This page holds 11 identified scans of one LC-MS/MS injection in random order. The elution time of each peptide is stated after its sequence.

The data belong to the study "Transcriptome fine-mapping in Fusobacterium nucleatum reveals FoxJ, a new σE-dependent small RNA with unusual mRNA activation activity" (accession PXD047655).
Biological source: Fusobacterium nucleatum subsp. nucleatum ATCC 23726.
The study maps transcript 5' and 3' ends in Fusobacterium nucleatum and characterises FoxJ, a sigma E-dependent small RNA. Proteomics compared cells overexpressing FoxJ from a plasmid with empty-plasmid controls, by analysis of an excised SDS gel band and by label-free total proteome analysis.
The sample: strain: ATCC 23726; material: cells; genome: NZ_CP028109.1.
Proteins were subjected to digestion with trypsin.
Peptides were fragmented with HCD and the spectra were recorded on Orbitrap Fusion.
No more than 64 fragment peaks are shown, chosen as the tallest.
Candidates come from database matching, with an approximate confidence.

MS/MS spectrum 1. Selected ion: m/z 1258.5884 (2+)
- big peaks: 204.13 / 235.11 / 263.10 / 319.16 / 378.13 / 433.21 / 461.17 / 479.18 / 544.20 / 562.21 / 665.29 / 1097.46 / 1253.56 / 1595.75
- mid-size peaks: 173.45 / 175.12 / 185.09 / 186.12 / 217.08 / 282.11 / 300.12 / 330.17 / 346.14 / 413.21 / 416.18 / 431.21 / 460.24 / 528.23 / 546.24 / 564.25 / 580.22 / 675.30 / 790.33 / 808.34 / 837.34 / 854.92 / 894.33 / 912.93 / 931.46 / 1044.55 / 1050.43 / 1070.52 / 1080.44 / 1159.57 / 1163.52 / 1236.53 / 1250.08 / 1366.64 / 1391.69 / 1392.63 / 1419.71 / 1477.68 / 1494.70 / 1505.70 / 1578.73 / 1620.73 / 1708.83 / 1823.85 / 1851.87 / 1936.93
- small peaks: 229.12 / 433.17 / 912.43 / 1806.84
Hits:
#1 DFDTTLDLTQIRPYGDTMNDGK | 99%
Fragment ions: a(2) 235.11, y(2) 204.13, b(3) 378.13, b(2) 263.10, b(5)-H2O 562.21, y(4) 433.21, y(3) 319.16, y(6) 665.29, y(11) 1253.56, b(4) 479.18, y(10) 1097.46, y(14) 1595.75, b(4)-H2O 461.17, y(16) 1823.85, y(12) 1366.64, y(15) 1708.83, DT internal 217.08, y(15)^2 854.92, TLD internal 330.17, b(12) 1419.71, y(13) 1494.70, y(11)-NH3 1236.53, DTTL internal 431.21, y(5) 564.25, y(4)-NH3 416.18, b(6)-H2O 675.30, y(8) 837.34, y(17) 1936.93, y(2)-H2O 186.12, y(13)-NH3 1477.68, b(5) 580.22, b(16) 1851.87, b(7) 808.34, y(16)^2 13C 912.93, y(5)-H2O 546.24, b(7)-H2O 790.33, y(10)-NH3 1080.44, y(14)-NH3 1578.73, prec-NH3^2 1250.08, y(16)-NH3 1806.84, PYGD internal 433.17, y(16)^2 912.43, LD internal 229.12
Elution time: 98.1 minutes

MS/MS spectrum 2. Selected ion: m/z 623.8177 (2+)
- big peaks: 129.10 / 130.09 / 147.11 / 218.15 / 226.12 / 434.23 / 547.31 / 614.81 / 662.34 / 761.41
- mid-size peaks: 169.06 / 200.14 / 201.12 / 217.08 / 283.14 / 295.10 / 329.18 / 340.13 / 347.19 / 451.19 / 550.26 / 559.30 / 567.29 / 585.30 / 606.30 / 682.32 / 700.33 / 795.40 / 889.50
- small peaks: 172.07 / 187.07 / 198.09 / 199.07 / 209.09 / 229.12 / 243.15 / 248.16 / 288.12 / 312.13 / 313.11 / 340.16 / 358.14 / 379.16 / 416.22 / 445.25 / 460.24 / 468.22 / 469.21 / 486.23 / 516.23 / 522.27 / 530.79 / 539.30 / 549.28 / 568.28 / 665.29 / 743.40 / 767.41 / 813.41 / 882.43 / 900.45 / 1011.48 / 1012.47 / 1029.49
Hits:
#1 EGGNKVDISEAK | 99%
Fragment ions: y(2) 218.15, y(1)-H2O 129.10, y(1) 147.11, y(7) 761.41, y(6) 662.34, y(4) 434.23, y(1)-NH3 130.09, y(5) 547.31, prec-H2O^2 614.81, b(7)-H2O 682.32, b(6)-H2O 567.29, y(8) 889.50, b(7) 700.33, y(11)^2 559.30, y(3)-H2O 329.18, y(2)-H2O 200.14, b(4)-H2O 340.13, b(6) 585.30, b(2)-H2O 169.06, y(3) 347.19, y(2)-NH3 201.12, b(8)-H2O 795.40, SE internal 217.08, b(8) 813.41, GN internal 172.07, SEA internal 288.12, b(5)-H2O 468.22, b(4) 358.14, b(9)-H2O 882.43, b(10) 1029.49, b(5) 486.23, b(10)-H2O 1011.48, y(8)^2 445.25, SE-H2O internal 199.07, y(10)-NH3^2 522.27, y(7)-H2O 743.40, NK internal 243.15, b(9) 900.45, b(5)-NH3 469.21, y(10)^2 530.79, y(4)-H2O 416.22, DI internal 229.12, b(2) 187.07, b(10)-NH3 1012.47
Elution time: 32.5 minutes

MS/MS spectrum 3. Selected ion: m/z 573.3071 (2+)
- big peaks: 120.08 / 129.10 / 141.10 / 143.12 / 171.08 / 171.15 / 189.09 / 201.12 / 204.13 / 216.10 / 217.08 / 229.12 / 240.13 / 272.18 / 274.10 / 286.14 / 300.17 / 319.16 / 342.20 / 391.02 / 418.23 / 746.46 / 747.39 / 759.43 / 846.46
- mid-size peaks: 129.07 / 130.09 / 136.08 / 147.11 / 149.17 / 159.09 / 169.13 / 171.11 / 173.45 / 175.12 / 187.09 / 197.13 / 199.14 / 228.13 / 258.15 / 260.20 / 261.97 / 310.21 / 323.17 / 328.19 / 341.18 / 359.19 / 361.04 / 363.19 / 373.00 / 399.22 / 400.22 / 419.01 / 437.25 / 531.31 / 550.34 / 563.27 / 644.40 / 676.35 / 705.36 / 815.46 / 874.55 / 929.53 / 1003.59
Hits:
#1 TDGIDLIVDGK | 99%
Fragment ions: b(3) 274.10, y(1)-H2O 129.10, b(2) 217.08, y(3) 319.16, y(4) 418.23, y(2) 204.13, y(7) 759.43, a(2) 189.09, DGI internal 286.14, IDL internal 342.20, y(1) 147.11, y(5) 531.31, y(9) 929.53, GIDL internal 399.22, y(1)-NH3 130.09, y(6) 644.40, y(4)-H2O 400.22, IVD internal 328.19
Probable co-eluting peptide: LWVALAESEK/2 at m/z 573.31, with b(2) 300.17, y(3) 363.19, y(5) 563.27, y(6) 676.35, y(7) 747.39, y(8) 846.46
Elution time: 80.7 minutes

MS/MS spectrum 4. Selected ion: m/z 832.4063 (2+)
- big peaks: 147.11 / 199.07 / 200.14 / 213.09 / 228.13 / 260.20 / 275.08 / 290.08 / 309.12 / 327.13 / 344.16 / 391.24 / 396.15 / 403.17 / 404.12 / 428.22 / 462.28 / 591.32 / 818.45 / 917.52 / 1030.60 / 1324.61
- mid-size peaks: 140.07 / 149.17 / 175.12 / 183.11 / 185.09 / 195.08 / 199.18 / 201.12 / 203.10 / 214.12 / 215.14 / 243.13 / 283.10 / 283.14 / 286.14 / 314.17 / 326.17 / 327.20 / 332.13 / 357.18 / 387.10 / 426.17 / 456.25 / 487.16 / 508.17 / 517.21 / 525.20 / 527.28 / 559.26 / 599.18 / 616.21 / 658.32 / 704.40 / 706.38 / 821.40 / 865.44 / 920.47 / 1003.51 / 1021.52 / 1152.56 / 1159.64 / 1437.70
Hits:
#1 ETNC(cam)ELVNIEAMLK | 99%
Fragment ions: y(7) 818.45, y(8) 917.52, y(4) 462.28, y(5) 591.32, NIEA internal 428.22, b(3)-H2O 327.13, y(9) 1030.60, y(1) 147.11, y(2) 260.20, y(3) 391.24, b(2)-H2O 213.09, NC(cam)E internal 404.12, C(cam)EL internal 403.17, b(4)-H2O 487.16, y(6) 704.40, y(10) 1159.64, LVN internal 327.20, NIE internal 357.18, EAM internal 332.13, b(5)-H2O 616.21, IEA internal 314.17, a(2) 203.10, NC(cam)EL internal 517.21, ELVN internal 456.25
Elution time: 109.7 minutes

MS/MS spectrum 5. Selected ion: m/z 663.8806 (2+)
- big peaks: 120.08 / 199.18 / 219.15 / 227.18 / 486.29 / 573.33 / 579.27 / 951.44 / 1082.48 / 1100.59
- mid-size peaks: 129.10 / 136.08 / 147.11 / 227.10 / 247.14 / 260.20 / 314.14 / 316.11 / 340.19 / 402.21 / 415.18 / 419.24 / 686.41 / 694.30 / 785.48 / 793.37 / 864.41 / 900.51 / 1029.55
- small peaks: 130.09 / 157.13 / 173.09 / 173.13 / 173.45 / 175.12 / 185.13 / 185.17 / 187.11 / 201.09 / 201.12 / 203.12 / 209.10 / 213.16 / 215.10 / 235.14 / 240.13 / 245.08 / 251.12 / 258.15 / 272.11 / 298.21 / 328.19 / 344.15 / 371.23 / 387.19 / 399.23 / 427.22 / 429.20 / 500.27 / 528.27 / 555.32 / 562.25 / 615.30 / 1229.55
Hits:
#1 IIAEDVLSPEIK | 99%
Fragment ions: a(2) 199.18, y(4) 486.29, y(10) 1100.59, b(2) 227.18, y(5) 573.33, y(2) 260.20, y(6) 686.41, AED internal 316.11, y(8) 900.51, PEI internal 340.19, y(1)-H2O 129.10, SPE internal 314.14, y(1) 147.11, AEDV internal 415.18, y(7) 785.48, y(9) 1029.55, LSPE internal 427.22, b(3) 298.21, y(1)-NH3 130.09, y(5)-H2O 555.32, EDV internal 344.15, DVL internal 328.19, IAED internal 429.20, y(3)-H2O 371.23
Probable co-eluting peptide: VFMSAVDC(cam)PFR/2 at m/z 664.81, with y(1) 175.12, b(2) 247.14, y(3) 419.24, y(4) 579.27, y(5) 694.30, y(6) 793.37, y(7) 864.41, y(8) 951.44, y(9) 1082.48, y(10) 1229.55
Elution time: 82.6 minutes

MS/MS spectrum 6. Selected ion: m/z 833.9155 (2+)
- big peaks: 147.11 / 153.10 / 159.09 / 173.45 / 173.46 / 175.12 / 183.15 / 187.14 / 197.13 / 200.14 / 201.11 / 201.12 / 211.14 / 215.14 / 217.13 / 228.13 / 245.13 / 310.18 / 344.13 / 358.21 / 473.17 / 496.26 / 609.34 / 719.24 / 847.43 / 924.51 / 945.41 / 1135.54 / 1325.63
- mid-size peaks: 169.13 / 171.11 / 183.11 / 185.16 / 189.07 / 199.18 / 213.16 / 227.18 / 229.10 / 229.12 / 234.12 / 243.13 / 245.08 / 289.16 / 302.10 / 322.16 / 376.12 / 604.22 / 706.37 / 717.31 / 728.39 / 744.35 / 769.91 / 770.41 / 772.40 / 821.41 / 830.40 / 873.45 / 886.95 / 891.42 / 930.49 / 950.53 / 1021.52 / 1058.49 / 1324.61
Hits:
#1 IPMDEMDLLLWYK | 99%
Fragment ions: y(2) 310.18, y(3) 496.26, imm. W 159.09, y(1) 147.11, PMD internal 344.13, b(2) 211.14, a(2) 183.15, PMDE internal 473.17, b(8) 945.41, PMDEMD internal 719.24, y(4) 609.34, y(7) 950.53, MDE internal 376.12, b(9) 1058.49
Elution time: 127.0 minutes

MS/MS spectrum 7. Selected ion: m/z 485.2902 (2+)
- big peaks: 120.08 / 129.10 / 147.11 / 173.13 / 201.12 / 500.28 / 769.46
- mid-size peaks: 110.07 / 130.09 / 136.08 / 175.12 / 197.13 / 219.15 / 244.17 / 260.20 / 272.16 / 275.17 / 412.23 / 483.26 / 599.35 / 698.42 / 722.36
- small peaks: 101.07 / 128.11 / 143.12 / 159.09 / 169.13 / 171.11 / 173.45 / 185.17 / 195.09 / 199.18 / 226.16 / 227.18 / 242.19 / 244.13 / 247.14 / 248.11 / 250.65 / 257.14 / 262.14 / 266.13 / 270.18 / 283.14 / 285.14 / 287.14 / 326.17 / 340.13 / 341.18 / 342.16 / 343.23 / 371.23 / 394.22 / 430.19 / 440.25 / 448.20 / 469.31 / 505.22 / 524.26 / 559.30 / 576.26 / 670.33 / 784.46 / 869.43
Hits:
#1 TVAVVPVER | 99%
Fragment ions: a(2) 173.13, y(7) 769.46, y(4) 500.28, b(2) 201.12, y(5) 599.35, y(4)-NH3 483.26, y(1) 175.12, y(6) 698.42, b(3) 272.16, a(3) 244.17, VP internal 197.13, VA internal 171.11, VA-CO internal 143.12, VP-CO internal 169.13, PVE internal 326.17, y(2)-NH3 287.14, y(4)^2 250.65, VAV internal 270.18, b(4) 371.23, a(4) 343.23
Probable co-eluting peptide: VFYFHGAK/2 at m/z 484.75, with y(1) 147.11, b(2) 247.14, y(3) 275.17, y(4) 412.23, y(5) 559.30, y(6) 722.36, y(7) 869.43
Elution time: 51.9 minutes

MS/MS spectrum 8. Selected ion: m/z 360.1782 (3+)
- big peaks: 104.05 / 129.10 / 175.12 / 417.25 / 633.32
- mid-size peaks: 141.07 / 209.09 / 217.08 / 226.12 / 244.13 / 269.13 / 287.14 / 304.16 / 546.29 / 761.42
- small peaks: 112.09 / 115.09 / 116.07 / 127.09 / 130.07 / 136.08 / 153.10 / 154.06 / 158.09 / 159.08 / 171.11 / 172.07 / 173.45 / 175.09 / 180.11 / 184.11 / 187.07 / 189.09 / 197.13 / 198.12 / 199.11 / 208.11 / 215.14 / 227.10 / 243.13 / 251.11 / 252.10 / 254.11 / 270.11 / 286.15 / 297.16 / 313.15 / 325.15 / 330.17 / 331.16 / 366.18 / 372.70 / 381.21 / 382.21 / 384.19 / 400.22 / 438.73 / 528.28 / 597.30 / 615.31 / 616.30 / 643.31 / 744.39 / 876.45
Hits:
#1 MADKSEIER | 99%
Fragment ions: y(5) 633.32, y(1) 175.12, imm. M 104.05, y(3) 417.25, y(4) 546.29, y(2) 304.16, y(2)-NH3 287.14, SE internal 217.08, y(6) 761.42, DK internal 244.13, a(2) 175.09, y(4)-H2O 528.28, y(5)-H2O 615.31, y(1)-NH3 158.09, EI internal 243.13, AD-CO internal 159.08, y(3)-NH3 400.22, EI-CO internal 215.14, SEI internal 330.17, imm. R-NH3 112.09, AD internal 187.07, SE-CO internal 189.09, y(2)-H2O 286.15, y(6)^2 381.21, y(7) 876.45, DKS-H2O internal 313.15, y(6)-NH3^2 372.70, DKS internal 331.16, y(6)-NH3 744.39, y(7)^2 438.73
Elution time: 28.7 minutes

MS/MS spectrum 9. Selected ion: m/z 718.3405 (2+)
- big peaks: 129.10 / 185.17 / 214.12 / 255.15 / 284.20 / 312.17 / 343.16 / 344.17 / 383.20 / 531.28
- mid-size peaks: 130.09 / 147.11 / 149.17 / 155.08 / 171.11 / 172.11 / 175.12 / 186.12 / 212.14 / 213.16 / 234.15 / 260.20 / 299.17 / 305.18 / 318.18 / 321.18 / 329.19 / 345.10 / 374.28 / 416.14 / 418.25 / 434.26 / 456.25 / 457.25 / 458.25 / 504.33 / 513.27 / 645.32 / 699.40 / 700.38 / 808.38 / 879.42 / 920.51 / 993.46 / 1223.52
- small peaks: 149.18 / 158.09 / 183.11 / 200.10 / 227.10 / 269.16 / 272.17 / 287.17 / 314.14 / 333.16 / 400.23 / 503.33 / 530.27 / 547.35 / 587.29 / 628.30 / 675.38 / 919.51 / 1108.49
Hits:
#1 LVDDNAYNPESAK | 99%
Fragment ions: y(5) 531.28, a(2) 185.17, y(1)-H2O 129.10, y(1) 147.11, y(7) 808.38, y(6) 645.32, y(3) 305.18, y(11) 1223.52, b(2) 213.16, DDNA internal 416.14, y(8) 879.42, DDN internal 345.10, y(1)-NH3 130.09, y(5)-H2O 513.27, y(9) 993.46, b(6) 628.30, PES internal 314.14, y(10) 1108.49, y(3)-H2O 287.17
Elution time: 48.1 minutes

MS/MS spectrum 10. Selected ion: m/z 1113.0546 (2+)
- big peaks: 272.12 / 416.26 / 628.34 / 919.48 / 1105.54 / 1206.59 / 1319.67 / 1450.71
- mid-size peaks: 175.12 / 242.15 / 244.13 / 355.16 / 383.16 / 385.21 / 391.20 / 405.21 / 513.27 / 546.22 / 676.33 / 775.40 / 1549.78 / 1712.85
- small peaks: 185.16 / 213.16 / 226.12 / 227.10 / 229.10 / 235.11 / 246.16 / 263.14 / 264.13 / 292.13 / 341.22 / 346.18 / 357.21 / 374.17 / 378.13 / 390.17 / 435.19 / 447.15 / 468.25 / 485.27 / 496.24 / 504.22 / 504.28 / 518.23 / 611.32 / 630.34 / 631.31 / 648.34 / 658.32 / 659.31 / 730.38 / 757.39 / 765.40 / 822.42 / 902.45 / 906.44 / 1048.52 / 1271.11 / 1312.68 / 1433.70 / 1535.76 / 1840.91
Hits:
#1 DGVIQYVMLTGEPGHPDAVAR | 99%
Fragment ions: y(9) 919.48, y(12) 1206.59, y(4) 416.26, y(14) 1450.71, y(11) 1105.54, b(3) 272.12, y(6) 628.34, y(13) 1319.67, y(15) 1549.78, b(6) 676.33, b(7) 775.40, IQ internal 242.15, a(3) 244.13, b(4) 385.21, b(5) 513.27, y(16) 1712.85, QYV internal 391.20, y(1) 175.12, IQY internal 405.21, QY internal 292.13, a(4) 357.21, y(10) 1048.52, b(8) 906.44, b(5)-NH3 496.24, a(6) 648.34, y(8) 822.42, b(6)-NH3 659.31, b(6)-H2O 658.32, EP internal 227.10, y(2) 246.16, y(9)-NH3 902.45, y(7) 765.40, y(17) 1840.91, VI internal 213.16, y(6)-NH3 611.32, VIQY internal 504.28, YV internal 263.14, VIQ internal 341.22, QY-CO internal 264.13, PGHPD internal 504.22, a(5) 485.27, b(7)-H2O 757.39, y(14)-NH3 1433.70, VI-CO internal 185.16
Elution time: 101.1 minutes

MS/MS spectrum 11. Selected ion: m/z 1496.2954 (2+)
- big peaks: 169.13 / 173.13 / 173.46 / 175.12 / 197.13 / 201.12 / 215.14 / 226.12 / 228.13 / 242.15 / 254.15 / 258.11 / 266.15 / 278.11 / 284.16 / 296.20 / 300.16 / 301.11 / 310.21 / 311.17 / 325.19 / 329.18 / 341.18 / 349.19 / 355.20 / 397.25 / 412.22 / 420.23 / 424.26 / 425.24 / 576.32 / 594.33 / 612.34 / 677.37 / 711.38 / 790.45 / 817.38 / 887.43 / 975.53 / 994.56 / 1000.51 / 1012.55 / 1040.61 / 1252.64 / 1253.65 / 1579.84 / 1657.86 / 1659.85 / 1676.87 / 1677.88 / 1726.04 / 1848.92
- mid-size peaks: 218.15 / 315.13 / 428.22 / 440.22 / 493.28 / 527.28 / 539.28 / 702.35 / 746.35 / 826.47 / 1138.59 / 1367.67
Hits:
#1 LTSIAGSLTWIATPVLDNYGQITGVAMAK | 99%
Fragment ions: b(2)-H2O 197.13, b(3)-H2O 284.16, y(7) 677.37, y(4) 420.23, y(10) 975.53, y(16) 13C 1677.88, y(8) 790.45, b(7)-H2O 612.34, y(6) 576.32, SIAG internal 329.18, b(2) 215.14, y(16) 1676.87, PVL internal 310.21, y(2)-NH3 201.12, QI internal 242.15, b(4)-H2O 397.25, PVLD internal 425.24, y(3) 349.19, y(24)^2 1253.65, y(12) 1252.64, y(16)-NH3 1659.85, GVA internal 228.13, b(10)-H2O 1012.55, NY internal 278.11, PVLDN internal 539.28, y(2) 218.15, y(13) 1367.67, y(11) 1138.59, PVLDNY internal 702.35, b(9)-H2O 826.47
Elution time: 131.8 minutes